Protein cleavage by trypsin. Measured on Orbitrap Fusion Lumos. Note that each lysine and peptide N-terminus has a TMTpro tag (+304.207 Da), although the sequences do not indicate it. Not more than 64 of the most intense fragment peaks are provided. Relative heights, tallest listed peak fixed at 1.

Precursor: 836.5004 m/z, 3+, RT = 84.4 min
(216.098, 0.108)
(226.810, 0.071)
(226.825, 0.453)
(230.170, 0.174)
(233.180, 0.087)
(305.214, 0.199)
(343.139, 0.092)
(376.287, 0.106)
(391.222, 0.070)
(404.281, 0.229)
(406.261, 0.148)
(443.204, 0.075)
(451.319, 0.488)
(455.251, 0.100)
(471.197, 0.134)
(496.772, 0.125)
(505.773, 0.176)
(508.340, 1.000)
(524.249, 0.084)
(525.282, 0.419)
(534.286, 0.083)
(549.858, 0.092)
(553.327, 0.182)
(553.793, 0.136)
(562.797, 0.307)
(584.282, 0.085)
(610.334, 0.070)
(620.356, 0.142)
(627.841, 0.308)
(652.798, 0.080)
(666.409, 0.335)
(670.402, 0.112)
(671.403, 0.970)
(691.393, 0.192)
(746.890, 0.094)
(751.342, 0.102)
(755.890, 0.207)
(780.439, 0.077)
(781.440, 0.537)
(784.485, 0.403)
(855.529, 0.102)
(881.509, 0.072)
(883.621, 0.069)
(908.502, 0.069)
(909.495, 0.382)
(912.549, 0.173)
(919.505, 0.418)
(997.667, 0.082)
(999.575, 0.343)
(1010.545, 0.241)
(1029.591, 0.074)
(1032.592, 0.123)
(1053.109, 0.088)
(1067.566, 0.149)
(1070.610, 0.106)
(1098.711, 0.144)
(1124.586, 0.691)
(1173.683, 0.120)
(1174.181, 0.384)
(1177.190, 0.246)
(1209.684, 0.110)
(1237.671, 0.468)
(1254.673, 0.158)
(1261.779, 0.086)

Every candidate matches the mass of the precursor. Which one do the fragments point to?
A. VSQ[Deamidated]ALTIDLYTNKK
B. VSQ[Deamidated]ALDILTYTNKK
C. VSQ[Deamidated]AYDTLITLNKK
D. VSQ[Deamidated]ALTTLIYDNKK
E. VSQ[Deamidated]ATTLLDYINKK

B, sequence VSQ[Deamidated]ALDILTYTNKK.

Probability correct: 0.98
Fragment ions: 305.21 cleaved tag, 376.29 a1, 404.28 b1, 451.32 y1, 549.86 y4^2, 620.36 b3, 691.39 b4, 883.62 y2, 919.51 b6, 997.67 y3, 1032.59 b7, 1098.71 y4, 1261.78 y5